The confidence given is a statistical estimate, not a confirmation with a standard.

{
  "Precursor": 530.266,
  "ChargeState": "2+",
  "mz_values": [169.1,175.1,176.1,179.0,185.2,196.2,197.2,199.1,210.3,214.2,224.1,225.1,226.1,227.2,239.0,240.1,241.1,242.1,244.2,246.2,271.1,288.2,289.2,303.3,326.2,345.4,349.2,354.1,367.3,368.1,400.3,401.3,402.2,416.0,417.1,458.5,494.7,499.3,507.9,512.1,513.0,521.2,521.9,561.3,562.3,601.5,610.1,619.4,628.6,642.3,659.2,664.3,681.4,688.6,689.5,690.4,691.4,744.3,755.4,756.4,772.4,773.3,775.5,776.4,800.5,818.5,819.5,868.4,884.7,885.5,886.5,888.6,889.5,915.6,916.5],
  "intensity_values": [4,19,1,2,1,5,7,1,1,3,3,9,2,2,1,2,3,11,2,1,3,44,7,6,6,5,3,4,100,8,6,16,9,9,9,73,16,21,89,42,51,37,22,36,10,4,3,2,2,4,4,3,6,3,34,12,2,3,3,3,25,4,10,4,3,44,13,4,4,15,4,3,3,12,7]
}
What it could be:
1) [+57.0215]-SPEQC[+57.0215]ILR (prob. 75%)
2) none of these (prob. 25%)
Observed mass: 1058.517 Da
Labelled peaks:
y1: 175.1
a2: 214.2
b2-18: 224.1
b2-17: 225.1
b2: 242.1
y2-17: 271.1
y2: 288.2
y5^2: 345.4
y3: 401.3
y7^2: 458.5
b4: 499.3
precursor-18^2: 521.2
y4: 561.3
y4 iso1: 562.3
b5-17: 642.3
b5: 659.2
y5: 689.5
y5 iso1: 690.4
a6: 744.3
b6-17: 755.4
b6: 772.4
b6 iso1: 773.3
y6-18: 800.5
y6: 818.5
y6 iso1: 819.5
b7-17: 868.4
b7: 885.5
b7 iso1: 886.5
y7: 915.6
y7 iso1: 916.5

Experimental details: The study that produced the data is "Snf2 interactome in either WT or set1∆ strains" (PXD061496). The sample was prepared from Saccharomyces cerevisiae. Digestion of the proteins employed trypsin. Data were collected on Orbitrap Fusion. Fragment masses are of low resolution, good to about 0.5 m/z.